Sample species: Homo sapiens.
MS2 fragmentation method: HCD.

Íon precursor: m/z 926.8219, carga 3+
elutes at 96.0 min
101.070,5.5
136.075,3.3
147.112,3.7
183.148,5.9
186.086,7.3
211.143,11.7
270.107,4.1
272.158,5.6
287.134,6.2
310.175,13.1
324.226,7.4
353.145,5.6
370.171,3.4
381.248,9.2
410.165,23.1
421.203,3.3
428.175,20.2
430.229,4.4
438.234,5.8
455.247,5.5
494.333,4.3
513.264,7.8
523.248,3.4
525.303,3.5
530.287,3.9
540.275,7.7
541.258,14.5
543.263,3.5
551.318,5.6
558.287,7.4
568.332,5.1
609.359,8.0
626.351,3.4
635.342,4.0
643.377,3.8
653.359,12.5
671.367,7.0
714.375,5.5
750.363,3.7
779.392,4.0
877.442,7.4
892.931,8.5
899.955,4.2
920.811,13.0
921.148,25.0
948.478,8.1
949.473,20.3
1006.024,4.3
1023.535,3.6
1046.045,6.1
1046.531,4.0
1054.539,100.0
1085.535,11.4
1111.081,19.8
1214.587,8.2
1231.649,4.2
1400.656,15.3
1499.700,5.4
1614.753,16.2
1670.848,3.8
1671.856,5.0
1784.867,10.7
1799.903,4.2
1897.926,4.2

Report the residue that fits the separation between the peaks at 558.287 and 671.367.
The spacing comes out at 113.080. That corresponds to leucine or isoleucine (L/I), residue mass 113.084.

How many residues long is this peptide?
Residue count: 24.

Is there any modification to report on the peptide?
Negative.

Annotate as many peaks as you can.
- y1 +K, 147.112
- y2 +Y, 310.175
- y3 +Q, 438.234
- y4 +L, 551.318
- y5 +Y, 714.375
- y6 +Y, 877.442
- y7 +A, 948.478
- y8 +H, 1085.535
- y9 +E, 1214.587
- y10 +W, 1400.656
- y11 2+ +V, 750.363
- y12 +D, 1614.753
- y14 +GI, 1784.867
- y14 2+, 892.931
- y15 +L, 1897.926
- y15 2+, 949.473
- y16 2+ +L, 1006.024
- y17 2+ +P, 1054.539
- y18 2+ +I, 1111.081
- b2 +QG, 186.086
- b3 +T, 287.134
- b6 +TGL, 558.287
- b7 +I, 671.367
- y3-NH3, 421.203
- b3-NH3, 270.107
- b4-H2O, 370.171
- b5-NH3, 428.175
- b6-H2O, 540.275
- b6-NH3, 541.258
- b7-H2O, 653.359
- a1, 101.070
- a6, 530.287
- a7, 643.377
- parent-H2O 3+, 920.811
- parent-NH3 3+, 921.148
- int IP-CO, 183.148
- int IP, 211.143
- int TGL, 272.158
- int LIP, 324.226
- int GLIP, 381.248
- int PLLGI, 494.333
- int PLLGID, 609.359
- Imm-Y, 136.075

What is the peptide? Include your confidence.
QGTTGLIPLLGIDVWEHAYYLQYK [high, 99%]

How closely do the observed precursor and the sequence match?
We calculate m/z 926.8216, so the error is +0.4 ppm.

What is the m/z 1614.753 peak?
You are looking at y12 at m/z 1614.753, which corresponds to the last 12 residues (DVWEHAYYLQYK), charge 1+.

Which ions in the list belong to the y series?
y1, y2, y3, y4, y5, y6, y7, y8, y9, y10, y11, y12, y14, y15, y16, y17 and y18.

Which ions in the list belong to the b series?
b2, b3, b6 and b7.